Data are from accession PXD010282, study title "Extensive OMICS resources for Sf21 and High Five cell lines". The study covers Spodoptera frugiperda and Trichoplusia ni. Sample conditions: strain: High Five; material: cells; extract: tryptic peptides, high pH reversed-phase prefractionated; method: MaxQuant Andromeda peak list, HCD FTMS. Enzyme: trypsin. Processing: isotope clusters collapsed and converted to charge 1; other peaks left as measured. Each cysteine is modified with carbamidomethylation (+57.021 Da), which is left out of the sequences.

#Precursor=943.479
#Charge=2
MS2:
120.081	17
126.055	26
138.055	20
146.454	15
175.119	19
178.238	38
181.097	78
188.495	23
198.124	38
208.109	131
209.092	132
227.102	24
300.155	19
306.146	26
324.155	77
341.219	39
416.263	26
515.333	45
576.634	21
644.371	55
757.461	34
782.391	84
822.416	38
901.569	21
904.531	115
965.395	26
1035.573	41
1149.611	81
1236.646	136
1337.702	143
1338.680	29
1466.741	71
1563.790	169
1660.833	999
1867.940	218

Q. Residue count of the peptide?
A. Length: 16 residues.

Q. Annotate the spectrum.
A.
  175.119 y1
  416.263 y3
  515.333 y4
  644.371 y5
  757.461 y6
  904.531 y7
  1035.573 y8
  1149.611 y9
  1236.646 y10
  1337.702 y11
  1466.741 y12
  1563.790 y13
  782.391 y13++
  1660.833 y14
  822.416 y14-NH3++
  208.109 b2-H2O
  209.092 b2-NH3
  306.146 b3-NH3
  965.395 b9-NH3
  198.124 a2
  227.102 int. PE
  324.155 int. PPE
  341.219 int. VLQ
  120.081 immonium F

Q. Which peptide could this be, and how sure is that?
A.
#1 QPPPETSNMFIEVLQR	secure

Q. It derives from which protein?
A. Exportin-7-B (LOC118278505, A0A9R0E7E1, Spodoptera frugiperda), residues 951 to 966 (not unique: other genes encoding it, 2).